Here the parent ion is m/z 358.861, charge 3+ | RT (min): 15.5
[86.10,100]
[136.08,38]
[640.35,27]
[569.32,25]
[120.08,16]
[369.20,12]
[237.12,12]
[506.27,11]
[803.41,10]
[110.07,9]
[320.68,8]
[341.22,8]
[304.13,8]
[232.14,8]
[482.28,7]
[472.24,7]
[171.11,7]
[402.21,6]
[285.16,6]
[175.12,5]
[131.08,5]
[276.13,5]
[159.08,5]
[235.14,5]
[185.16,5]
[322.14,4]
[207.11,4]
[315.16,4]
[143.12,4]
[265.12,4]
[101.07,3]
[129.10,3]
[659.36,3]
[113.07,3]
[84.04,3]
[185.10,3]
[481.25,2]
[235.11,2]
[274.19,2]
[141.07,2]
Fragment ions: y1 = 175.12; y2 = 232.14; y3 = 369.20; y3 2+ = 185.10; y4 = 482.28; y5 = 569.32; y5 2+ = 285.16; y6 = 640.35; y6 2+ = 320.68; y7 = 803.41; y7 2+ = 402.21; y9 2+ = 481.25; b2 = 171.11; y9-H2O 2+ = 472.24; a2 = 143.12; internal-GT-CO = 131.08; internal-GT-H2O = 141.07; internal-GT = 159.08; internal-YA-CO = 207.11; internal-YA = 235.11; internal-TY-CO = 237.12; internal-TY = 265.12; internal-GTY-H2O = 304.13; internal-GTY = 322.14; imm L/I = 86.10; imm H = 110.07; imm Y = 136.08
Peptide matches: {"LGTYASLHGR": 0.99}
PTMs: none
Explained intensity: 82%
Bond coverage: 9 of 9
From protein: LIM domain and actin-binding protein 1 (LIMA1, Q9UHB6)
Measured neutral mass: 1073.561 Da
Stretches of unproven order: none

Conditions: Sampled organism(s): Homo sapiens. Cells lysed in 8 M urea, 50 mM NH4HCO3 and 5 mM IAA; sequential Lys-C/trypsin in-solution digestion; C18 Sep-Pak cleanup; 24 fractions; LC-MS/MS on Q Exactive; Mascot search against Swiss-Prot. Sample details: run type: fraction series; strain: Hep3B; material: cells; health: hepatocellular carcinoma; method: Q Exactive, data-dependent LC-MS/MS; fraction: fraction 5. Ions fragmented via HCD.